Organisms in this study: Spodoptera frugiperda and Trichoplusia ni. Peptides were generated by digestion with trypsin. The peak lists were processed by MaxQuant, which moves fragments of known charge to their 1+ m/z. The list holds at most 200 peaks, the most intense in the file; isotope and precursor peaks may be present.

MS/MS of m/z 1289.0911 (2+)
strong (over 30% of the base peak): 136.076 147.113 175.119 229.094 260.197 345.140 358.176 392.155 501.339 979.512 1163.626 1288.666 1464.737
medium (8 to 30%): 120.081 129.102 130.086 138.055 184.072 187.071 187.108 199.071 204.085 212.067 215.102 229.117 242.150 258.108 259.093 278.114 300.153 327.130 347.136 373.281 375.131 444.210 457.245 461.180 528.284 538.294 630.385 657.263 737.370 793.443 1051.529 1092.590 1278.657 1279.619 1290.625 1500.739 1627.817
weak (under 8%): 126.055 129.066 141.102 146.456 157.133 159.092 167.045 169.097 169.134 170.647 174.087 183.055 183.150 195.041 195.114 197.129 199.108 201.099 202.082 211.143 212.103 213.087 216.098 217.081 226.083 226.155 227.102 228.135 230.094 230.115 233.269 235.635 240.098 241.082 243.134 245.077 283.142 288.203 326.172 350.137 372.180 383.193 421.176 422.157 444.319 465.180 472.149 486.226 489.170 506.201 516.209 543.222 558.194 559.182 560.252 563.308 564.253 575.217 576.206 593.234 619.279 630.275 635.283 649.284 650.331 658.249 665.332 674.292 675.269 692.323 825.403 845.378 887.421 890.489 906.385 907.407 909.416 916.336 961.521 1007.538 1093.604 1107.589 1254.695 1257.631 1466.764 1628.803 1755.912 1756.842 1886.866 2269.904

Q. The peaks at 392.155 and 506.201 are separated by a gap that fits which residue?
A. The difference is 114.046, which corresponds to asparagine (N), residue mass 114.043.

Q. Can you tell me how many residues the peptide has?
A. Length: 22 residues.

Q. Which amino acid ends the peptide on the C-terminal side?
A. K, lysine.

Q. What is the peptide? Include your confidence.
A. NNYNSVEEYWDALGEYEGAILK
Confidence in the match: 99%
Not ruled out: none

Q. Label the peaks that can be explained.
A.
ion	m/z
y1	147.113
y2	260.197
y3	373.281
y4	444.319
y5	501.339
y6	630.385
y7	793.443
y9	979.512
y10	1092.590
y11	1163.626
y12	1278.657
y13	1464.737
y14	1627.817
y15	1756.842
b2	229.094
b3	392.155
b4	506.201
b5	593.234
y1-H2O	129.102
y1-NH3	130.086
b2-NH3	212.067
b3-NH3	375.131
b4-NH3	489.170
b5-H2O	575.217
b5-NH3	576.206
b6-H2O	674.292
b6-NH3	675.269
a2	201.099
internal-GA	129.066
internal-SV-H2O	169.097
internal-NS-CO	174.087
internal-NS-H2O	184.072
internal-DA	187.071
internal-SV	187.108
internal-NS	202.082
internal-VE	229.117
internal-EGA-H2O	240.098
internal-EE-H2O	241.082
internal-ALG	242.150
internal-EGA	258.108
internal-EE	259.093
internal-NY	278.114
internal-DAL	300.153
internal-GEY	350.137
internal-EEY	422.157
internal-YWD	465.180
imm(Y)	136.076
imm(W)	159.092
b2 13C	230.094